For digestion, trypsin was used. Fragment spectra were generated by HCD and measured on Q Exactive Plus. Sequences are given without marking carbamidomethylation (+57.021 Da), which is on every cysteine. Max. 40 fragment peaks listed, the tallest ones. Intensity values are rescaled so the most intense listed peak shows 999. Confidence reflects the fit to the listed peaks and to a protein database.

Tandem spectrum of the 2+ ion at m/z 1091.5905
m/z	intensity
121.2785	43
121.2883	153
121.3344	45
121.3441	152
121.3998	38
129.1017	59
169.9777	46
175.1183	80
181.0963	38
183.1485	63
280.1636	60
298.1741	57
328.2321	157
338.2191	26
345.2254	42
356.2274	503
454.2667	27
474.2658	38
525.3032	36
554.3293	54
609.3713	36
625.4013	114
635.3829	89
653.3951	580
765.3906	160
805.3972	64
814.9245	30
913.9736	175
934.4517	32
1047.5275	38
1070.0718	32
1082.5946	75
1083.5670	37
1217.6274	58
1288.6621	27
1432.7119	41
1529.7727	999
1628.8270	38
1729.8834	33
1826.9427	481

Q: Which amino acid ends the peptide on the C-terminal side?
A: Arginine (R).

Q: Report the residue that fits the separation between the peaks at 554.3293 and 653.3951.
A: The separation is 99.0658, consistent with valine (V) at residue mass 99.0684.

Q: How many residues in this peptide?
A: The peptide is 22 residues long.

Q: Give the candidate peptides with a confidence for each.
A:
  KAGVPTVPGSAGLIETTEEAVR (99%)

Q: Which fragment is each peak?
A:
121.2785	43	unassigned
121.2883	153	unassigned
121.3344	45	unassigned
121.3441	152	unassigned
121.3998	38	unassigned
129.1017	59	unassigned
169.9777	46	unassigned
175.1183	80	y1
181.0963	38	unassigned
183.1485	63	unassigned
280.1636	60	int VPT-H2O
298.1741	57	int VPT
328.2321	157	a4
338.2191	26	b4-H2O
345.2254	42	y3
356.2274	503	b4
454.2667	27	unassigned
474.2658	38	y4
525.3032	36	unassigned
554.3293	54	b6
609.3713	36	unassigned
625.4013	114	a7
635.3829	89	b7-H2O
653.3951	580	b7
765.3906	160	y15 2+
805.3972	64	y7
814.9245	30	y16 2+
913.9736	175	y18 2+
934.4517	32	y8
1047.5275	38	y9
1070.0718	32	unassigned
1082.5946	75	unassigned
1083.5670	37	unassigned
1217.6274	58	y11
1288.6621	27	y12
1432.7119	41	y14
1529.7727	999	y15
1628.8270	38	y16
1729.8834	33	y17
1826.9427	481	y18

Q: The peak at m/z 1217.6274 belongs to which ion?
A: The ion y11 gives the peak at m/z 1217.6274; it corresponds to the last 11 residues (GLIETTEEAVR), charge 1+.

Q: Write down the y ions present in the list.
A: y1, y3, y4, y7, y8, y9, y11, y12, y14, y15, y16, y17 and y18.

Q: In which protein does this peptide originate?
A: Biotin carboxylase (AXG93_669s1170, A0A176W9Z8), residues 222 to 243.